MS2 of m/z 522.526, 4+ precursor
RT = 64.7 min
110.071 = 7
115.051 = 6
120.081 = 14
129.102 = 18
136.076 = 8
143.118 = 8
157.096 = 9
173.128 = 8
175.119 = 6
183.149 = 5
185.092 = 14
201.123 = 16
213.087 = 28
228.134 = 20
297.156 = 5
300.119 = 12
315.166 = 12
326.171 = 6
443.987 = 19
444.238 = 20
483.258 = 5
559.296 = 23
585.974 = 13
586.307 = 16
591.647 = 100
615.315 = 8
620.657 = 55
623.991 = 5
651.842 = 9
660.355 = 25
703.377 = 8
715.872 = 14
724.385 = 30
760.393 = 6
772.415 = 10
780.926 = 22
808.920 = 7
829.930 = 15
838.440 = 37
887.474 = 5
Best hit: GGLSPDLQSMEQIRRIMR (90%)
Modified residues: none | Calculated mass: 2086.0776 Da | Backbone bonds with an ion: 8 of 17 | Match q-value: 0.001 | Precursor neutral mass: 2086.075 Da
Peaks accounted for:
175.119 y1
660.355 y10++
724.385 y11++
483.258 y11+++
780.926 y12++
838.440 y13++
559.296 y13+++
591.647 y14+++
620.657 y15+++
115.051 b2
228.134 b3
315.166 b4
651.842 y10-NH3++
715.872 y11-NH3++
772.415 y12-NH3++
829.930 y13-NH3++
297.156 b4-H2O
157.096 internal SP-CO
173.128 internal LS-CO
185.092 internal SP
201.123 internal LS
213.087 internal PD
300.119 internal SPD
326.171 internal PDL

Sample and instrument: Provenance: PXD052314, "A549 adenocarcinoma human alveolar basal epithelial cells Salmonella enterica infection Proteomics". Species listed for the study: Escherichia coli and Homo sapiens. Experimental condition: strain: A549; material: cells. The workflow contained no protease digestion step. The fragmentation method was HCD, and the measurements were made on Orbitrap Exploris 480.